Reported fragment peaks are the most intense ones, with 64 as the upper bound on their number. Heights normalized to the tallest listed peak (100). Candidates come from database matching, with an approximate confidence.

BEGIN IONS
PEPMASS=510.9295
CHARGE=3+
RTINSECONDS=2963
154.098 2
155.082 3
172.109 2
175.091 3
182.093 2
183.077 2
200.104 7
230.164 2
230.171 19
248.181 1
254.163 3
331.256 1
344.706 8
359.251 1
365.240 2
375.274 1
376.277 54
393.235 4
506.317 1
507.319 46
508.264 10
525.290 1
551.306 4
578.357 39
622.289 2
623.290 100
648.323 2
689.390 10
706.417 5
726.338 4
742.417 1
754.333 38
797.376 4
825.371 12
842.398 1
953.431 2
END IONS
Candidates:
* [TMT6plex]-YDDMAQAMK[TMT6plex] [99%]
Mods: a TMT 6/10/11-plex tag on the N-terminus and a TMT 6/10/11-plex tag on K9 | Molecular formula: C60[13C]8H109N13[15N]2O20S2 | Monoisotopic mass: 1529.7624 Da | Intensity explained: 90% | Bond coverage: 8 of 8 | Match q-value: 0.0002 | Protein: 14-3-3 protein zeta (14-3-3zeta, P29310) | Location: 22-30 | Measured neutral mass: 1529.767 Da
Peak labels: int AQ-CO (172.109); int AQ (200.104); tag ion (230.171); y_2++ (254.163); y_1-NH3+ (359.251); a_1+ (365.240); y_1+ (376.277); b_1+ (393.235); y_2+ (507.319); b_2+ (508.264); y_3+ (578.357); b_3+ (623.290); y_4-NH3+ (689.390); y_4+ (706.417); a_4+ (726.338); b_4+ (754.333); a_5+ (797.376); b_5+ (825.371); b_6+ (953.431)

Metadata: Sample: Drosophila melanogaster. For digestion, trypsin was used. Fragmentation: HCD; instrument: Orbitrap Fusion.